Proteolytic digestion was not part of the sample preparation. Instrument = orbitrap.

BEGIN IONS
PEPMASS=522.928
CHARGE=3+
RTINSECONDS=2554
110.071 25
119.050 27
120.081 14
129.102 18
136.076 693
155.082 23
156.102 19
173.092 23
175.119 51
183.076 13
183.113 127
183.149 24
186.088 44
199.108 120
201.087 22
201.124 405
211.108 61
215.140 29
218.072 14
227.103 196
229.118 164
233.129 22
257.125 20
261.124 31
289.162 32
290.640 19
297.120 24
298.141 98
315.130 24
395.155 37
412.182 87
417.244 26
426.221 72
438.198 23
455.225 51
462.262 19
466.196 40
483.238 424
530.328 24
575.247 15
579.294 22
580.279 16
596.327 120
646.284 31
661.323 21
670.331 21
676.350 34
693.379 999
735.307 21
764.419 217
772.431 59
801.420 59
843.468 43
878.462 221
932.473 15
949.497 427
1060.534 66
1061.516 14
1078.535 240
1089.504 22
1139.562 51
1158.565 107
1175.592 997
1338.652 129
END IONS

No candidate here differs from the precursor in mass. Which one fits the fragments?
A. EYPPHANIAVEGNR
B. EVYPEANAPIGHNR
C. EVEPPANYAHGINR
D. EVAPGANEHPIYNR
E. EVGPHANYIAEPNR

B
Matched ions (b and y): 2 for A, 13 for B, 5 for C, 4 for D and 4 for E.

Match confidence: 0.99
Ion assignments: [(110.071, "imm H"), (136.076, "imm Y"), (175.119, "y1+"), (186.088, "internal-AN"), (199.108, "internal-PE-CO"), (201.124, "a2+"), (211.108, "b2-H2O+"), (227.103, "internal-PE"), (229.118, "b2+"), (233.129, "internal-YP-CO"), (257.125, "internal-ANA"), (261.124, "internal-YP"), (289.162, "y2+"), (297.120, "internal-EAN-H2O"), (298.141, "internal-PEA"), (315.130, "internal-EAN"), (412.182, "internal-PEAN"), (426.221, "y3+"), (483.238, "y4+"), (579.294, "y5-NH3+"), (596.327, "y5+"), (661.323, "y12-NH3++"), (676.350, "y6-NH3+"), (693.379, "y6+"), (764.419, "y7+"), (878.462, "y8+"), (932.473, "y9-NH3+"), (949.497, "y9+"), (1060.534, "y10-H2O+"), (1061.516, "y10-NH3+"), (1078.535, "y10+"), (1158.565, "y11-NH3+"), (1175.592, "y11+"), (1338.652, "y12+")]
Likely co-fragmented peptide: EAAGGQIELR [z=2] - b2+ 201.087, y3+ 417.244, y4+ 530.328, y7+ 772.431, y8+ 843.468